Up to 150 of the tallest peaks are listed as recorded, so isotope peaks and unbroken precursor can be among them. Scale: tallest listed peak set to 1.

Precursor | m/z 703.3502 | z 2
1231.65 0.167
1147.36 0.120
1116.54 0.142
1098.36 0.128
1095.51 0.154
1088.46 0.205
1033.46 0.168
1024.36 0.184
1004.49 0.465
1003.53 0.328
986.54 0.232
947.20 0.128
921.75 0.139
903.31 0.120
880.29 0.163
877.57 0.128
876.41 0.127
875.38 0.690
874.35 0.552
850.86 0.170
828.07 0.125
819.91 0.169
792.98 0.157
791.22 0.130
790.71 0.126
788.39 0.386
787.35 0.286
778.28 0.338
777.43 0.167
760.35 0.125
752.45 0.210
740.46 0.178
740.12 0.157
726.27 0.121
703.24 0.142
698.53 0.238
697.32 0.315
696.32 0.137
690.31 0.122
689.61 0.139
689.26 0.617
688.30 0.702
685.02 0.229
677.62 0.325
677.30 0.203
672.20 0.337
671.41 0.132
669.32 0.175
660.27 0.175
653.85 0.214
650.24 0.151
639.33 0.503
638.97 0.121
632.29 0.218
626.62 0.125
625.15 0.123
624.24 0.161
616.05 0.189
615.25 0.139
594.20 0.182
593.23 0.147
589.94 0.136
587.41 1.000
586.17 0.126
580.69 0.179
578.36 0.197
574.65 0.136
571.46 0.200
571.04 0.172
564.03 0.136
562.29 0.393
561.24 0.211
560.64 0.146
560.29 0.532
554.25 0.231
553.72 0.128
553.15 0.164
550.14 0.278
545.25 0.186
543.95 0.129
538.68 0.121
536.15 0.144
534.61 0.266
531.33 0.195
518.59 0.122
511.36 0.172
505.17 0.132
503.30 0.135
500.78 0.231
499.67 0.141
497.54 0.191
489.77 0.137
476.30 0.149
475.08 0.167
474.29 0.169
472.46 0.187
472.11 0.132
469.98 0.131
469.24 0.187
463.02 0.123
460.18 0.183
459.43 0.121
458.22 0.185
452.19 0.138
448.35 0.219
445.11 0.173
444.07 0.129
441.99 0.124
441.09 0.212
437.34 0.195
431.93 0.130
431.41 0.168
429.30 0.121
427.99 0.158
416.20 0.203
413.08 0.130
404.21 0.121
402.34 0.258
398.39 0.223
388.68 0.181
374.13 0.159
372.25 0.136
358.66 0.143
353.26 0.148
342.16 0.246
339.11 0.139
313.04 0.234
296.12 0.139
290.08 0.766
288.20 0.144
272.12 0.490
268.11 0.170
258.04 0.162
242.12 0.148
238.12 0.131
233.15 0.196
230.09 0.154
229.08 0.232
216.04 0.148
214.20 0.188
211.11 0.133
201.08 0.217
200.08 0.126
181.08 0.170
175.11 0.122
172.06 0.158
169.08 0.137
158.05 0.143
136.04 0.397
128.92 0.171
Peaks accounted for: 416.20 [y3], 503.30 [y4], 560.29 [y5], 688.30 [y6], 787.35 [y7], 874.35 [y8], 1003.53 [y9], 1116.54 [y10], 290.08 [b3], 903.31 [b9], 272.12 [b3-H2O], 158.05 [y1-NH3 or b2-NH3], 175.11 [y1 or b2], 1231.65 [y11 or b12]
Top hit: SSDLESVQGSLQR (99%)
Mods: none; Elemental formula: C56H96N18O24; Calculated mass: 1404.6845 Da; Precursor error: +1.0 ppm; From protein: Phycobilisome protein (Tery_0983, Q117G1); Precursor neutral mass: 1404.686 Da; Cleavage: one end was not made by the enzyme

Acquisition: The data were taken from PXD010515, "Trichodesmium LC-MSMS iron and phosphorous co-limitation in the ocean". The sample was taken from Trichodesmium erythraeum IMS101. The sample: strain: IMS101. Protease for the digest: trypsin. Data acquired on Orbitrap Fusion. Fragment tolerance: 0.5 m/z.